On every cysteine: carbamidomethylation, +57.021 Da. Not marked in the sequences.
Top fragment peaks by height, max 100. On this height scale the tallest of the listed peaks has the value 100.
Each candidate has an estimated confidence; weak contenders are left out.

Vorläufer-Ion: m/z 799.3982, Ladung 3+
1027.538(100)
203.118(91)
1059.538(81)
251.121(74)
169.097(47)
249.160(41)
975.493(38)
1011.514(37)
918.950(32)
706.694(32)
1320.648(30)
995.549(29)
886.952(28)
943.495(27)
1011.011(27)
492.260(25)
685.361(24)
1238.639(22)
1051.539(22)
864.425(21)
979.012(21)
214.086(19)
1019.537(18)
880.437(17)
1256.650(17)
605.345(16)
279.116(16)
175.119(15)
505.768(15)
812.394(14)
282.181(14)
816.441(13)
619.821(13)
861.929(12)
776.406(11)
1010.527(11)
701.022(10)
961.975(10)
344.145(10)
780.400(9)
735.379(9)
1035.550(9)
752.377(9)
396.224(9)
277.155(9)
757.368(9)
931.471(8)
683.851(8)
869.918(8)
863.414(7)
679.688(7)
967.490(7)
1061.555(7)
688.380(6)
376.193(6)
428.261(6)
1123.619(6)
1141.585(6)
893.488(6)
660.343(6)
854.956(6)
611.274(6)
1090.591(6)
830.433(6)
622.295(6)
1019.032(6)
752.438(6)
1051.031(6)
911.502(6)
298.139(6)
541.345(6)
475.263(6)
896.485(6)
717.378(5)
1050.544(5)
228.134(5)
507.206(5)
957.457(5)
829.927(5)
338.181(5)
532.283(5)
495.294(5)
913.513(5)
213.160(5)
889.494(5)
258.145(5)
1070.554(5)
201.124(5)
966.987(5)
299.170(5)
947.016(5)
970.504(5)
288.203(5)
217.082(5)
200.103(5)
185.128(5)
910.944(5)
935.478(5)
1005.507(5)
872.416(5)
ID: FMPALNVTREEIDQM(+15.99)IGM(+15.99)LR (prob. 0.99)
Formula: C102H170N28O32S3
Theoretical neutral mass: 2395.1698 Da
Intensity explained: 51%
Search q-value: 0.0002
From protein: Acetylornithine aminotransferase (argD, Q0K7C1)
Residues: 369-388
Observed mass: 2395.173 Da
Ions assigned:
* 175.119 = y1
* 251.121 = a2
* 279.116 = b2
* 282.181 = PAL internal
* 288.203 = y2
* 299.170 = ALN internal
* 396.224 = PALN internal
* 428.261 = y4-CH4SO
* 492.260 = y4
* 495.294 = PALNV internal
* 541.345 = y5-CH4SO
* 605.345 = y5
* 688.380 = y6-CH4SO
* 706.694 = y18 3+
* 752.377 = y6
* 780.400 = y13-CH4SO 2+
* 812.394 = y13 2+
* 816.441 = y7-CH4SO
* 829.927 = y14-CH4SO 2+
* 830.433 = y14-CH4SO 2+ iso1
* 861.929 = y14 2+
* 863.414 = y7-NH3
* 880.437 = y7
* 886.952 = y15-CH4SO 2+
* 918.950 = y15 2+
* 931.471 = y8-CH4SO
* 943.495 = y16-CH4SO 2+
* 966.987 = y16-NH3 2+
* 967.490 = y16-NH3 2+ iso1
* 975.493 = y16 2+
* 979.012 = y17-CH4SO 2+
* 1011.011 = y17 2+
* 1011.514 = y17 2+ iso1
* 1027.538 = y18-CH4SO 2+
* 1051.031 = y18-NH3 2+
* 1059.538 = y18 2+
* 1141.585 = b10-H2O

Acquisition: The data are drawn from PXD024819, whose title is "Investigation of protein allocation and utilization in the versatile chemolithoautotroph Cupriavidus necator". Sampled organism(s): Cupriavidus necator H16. Sample conditions: strain: H16 (DSM 428); genome: GCA_000009285.2; material: whole cells; setting: chemostat steady state; medium: minimal medium, ammonium limitation (fructose carbon source); dilution rate: 0.20 per hour. Digestion was done with trypsin. Acquisition details: instrument Q Exactive HF, fragmentation HCD.